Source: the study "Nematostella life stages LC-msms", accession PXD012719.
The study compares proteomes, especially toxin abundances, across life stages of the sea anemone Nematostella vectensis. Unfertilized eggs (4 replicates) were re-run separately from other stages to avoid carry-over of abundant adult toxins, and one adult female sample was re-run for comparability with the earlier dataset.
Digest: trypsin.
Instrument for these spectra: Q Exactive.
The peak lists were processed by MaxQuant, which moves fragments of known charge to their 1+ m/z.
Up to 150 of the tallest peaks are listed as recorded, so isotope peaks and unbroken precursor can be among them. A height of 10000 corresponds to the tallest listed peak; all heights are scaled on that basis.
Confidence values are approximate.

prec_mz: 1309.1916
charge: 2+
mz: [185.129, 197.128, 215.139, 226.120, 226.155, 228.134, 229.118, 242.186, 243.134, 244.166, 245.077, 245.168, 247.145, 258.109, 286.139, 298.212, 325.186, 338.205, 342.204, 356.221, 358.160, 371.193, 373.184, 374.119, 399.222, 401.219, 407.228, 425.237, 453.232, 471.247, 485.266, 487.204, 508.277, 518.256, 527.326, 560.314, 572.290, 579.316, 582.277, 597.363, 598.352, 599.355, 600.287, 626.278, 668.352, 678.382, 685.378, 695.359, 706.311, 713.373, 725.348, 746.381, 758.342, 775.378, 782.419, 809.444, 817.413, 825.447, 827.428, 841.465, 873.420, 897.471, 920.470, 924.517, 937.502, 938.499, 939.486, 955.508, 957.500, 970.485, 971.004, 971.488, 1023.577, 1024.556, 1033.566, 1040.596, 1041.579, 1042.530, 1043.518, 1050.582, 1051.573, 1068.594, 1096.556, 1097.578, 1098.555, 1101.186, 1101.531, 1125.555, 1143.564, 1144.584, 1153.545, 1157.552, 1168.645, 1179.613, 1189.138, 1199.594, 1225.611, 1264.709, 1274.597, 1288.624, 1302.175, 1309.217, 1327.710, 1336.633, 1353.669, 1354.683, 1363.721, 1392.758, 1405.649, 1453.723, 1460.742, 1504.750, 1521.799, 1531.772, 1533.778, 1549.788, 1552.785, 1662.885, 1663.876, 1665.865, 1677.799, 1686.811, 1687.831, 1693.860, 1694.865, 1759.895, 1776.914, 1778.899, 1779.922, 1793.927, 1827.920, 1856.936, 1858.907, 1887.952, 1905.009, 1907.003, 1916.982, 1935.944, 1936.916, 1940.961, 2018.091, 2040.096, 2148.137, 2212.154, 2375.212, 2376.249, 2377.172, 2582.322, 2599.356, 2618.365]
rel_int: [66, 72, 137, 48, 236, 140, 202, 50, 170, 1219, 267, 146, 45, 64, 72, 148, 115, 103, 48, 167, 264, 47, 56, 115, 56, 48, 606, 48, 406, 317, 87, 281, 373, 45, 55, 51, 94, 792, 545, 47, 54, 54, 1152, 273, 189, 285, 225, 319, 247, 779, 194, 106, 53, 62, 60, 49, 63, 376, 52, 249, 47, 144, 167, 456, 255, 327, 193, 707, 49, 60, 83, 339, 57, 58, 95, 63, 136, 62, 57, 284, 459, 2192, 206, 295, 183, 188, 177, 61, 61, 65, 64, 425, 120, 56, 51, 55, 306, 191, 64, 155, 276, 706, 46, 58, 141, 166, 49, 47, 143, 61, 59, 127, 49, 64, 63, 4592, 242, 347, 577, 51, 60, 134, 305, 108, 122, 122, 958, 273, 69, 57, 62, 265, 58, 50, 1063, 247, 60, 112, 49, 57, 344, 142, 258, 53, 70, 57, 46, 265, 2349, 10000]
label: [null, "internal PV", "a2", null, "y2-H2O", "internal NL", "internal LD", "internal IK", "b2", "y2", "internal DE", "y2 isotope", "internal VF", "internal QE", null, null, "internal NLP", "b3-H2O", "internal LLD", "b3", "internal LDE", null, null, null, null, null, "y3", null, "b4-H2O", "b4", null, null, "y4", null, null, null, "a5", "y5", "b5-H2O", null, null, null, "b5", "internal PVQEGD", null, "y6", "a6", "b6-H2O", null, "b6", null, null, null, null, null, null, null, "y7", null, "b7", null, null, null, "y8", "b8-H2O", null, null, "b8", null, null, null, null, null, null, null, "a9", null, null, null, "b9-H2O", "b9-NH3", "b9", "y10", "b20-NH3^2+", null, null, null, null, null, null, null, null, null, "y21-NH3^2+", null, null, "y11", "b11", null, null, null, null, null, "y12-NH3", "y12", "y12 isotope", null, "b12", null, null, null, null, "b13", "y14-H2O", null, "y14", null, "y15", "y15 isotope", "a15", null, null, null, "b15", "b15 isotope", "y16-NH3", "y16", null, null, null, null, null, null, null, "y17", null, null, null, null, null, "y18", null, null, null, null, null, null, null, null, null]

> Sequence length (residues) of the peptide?
The peptide is 23 residues long.

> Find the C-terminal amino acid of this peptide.
Lysine (K).

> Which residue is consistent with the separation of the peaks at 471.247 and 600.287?
Delta = 129.040; match: glutamate (E) (residue mass 129.043).

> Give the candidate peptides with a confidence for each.
ELLDEIKNLPVQEGDVFVATYPK
Probability: 0.99
Could also be: none

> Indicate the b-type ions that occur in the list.
b2, b3, b4, b5, b6, b7, b8, b9, b11, b12, b13 and b15.

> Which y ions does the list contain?
y2, y3, y4, y5, y6, y7, y8, y10, y11, y12, y14, y15, y16, y17 and y18.

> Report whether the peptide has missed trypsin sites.
missed=1; after K7.